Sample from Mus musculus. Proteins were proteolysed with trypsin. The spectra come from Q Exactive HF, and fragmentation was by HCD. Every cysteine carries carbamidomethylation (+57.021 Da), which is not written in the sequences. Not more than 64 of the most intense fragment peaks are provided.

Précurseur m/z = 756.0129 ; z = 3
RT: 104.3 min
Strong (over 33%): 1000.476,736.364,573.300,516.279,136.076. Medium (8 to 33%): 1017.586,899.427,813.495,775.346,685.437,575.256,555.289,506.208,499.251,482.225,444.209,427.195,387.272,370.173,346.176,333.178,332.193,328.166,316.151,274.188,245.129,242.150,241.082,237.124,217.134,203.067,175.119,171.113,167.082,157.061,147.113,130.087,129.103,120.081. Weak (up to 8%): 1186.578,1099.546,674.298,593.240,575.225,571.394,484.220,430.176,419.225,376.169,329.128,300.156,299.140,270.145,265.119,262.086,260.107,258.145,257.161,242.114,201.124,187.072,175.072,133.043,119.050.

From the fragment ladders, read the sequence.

The precursor at m/z 756.0129 with charge 3+ has a neutral mass of 2265.017 Da.

With water plus a proton (19.018) as the starting point, the y ladder from the C-terminus reads:
y1 147.113: +128.095 = K
y3 332.193: +185.080 = possibly A + N, or G + Q (order not shown)
y4 419.225: +87.032 = S
y5 516.279: +97.054 = P
y6 573.300: +57.021 = G
y7 736.364: +163.064 = Y
y8 899.427: +163.063 = Y
y9 1000.476: +101.049 = T
y10 1099.546: +99.070 = V
y11 1186.578: +87.032 = S
Gap from the last y ion to MH+: 1079.45 = an unresolved gap

b series from the N-terminal end, starting value H+ (1.007):
b2 203.067: +202.060 = possibly A + M, or D + S (order not shown)
b3 316.151: +113.084 = L/I
b4 444.209: +128.058 = Q
b5 575.256: +131.047 = M

From b 575.256, y 1186.578 and the neutral mass: 505.20 = an unresolved gap

Reading, N- to C-terminus: [202.060]LQM[505.20]SVTYYGPS[185.080]K (unresolved stretches are given as masses). L = Leu or Ile.

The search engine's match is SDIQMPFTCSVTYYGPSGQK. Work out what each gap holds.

202.060 Da is SD, whose residues add up to 202.059.
505.20 Da is PFTC[Carbamidomethyl], whose residues add up to 505.200.
185.080 Da is GQ, whose residues add up to 185.080.
Calculated mass 2265.008 Da; observed 2265.017 Da.

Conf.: 99%
Peak identities: y1 (147.113), y3 (332.193), y4 (419.225), y5 (516.279), y6 (573.300), y7 (736.364), y8 (899.427), y9 (1000.476), y10 (1099.546), y11 (1186.578), b2 (203.067), b3 (316.151), b4 (444.209), b5 (575.256), y1-H2O (129.103), y1-NH3 (130.087), y2-H2O (257.161), y2-NH3 (258.145), y5-NH3 (499.251), y6-H2O (555.289), a2 (175.072), int VT (201.124), int PF-CO (217.134), int TY-CO (237.124), int GPS (242.114), int IQ (242.150), int PF (245.129), int QM (260.107), int TC (262.086), int TY (265.119), int PFT-H2O (328.166), int PFT (346.176), int PSGQ (370.173), int MPF (376.169), int PFTC (506.208), int PFTCS (593.240), F immonium (120.081), C(cam) immonium (133.043), Y immonium (136.076)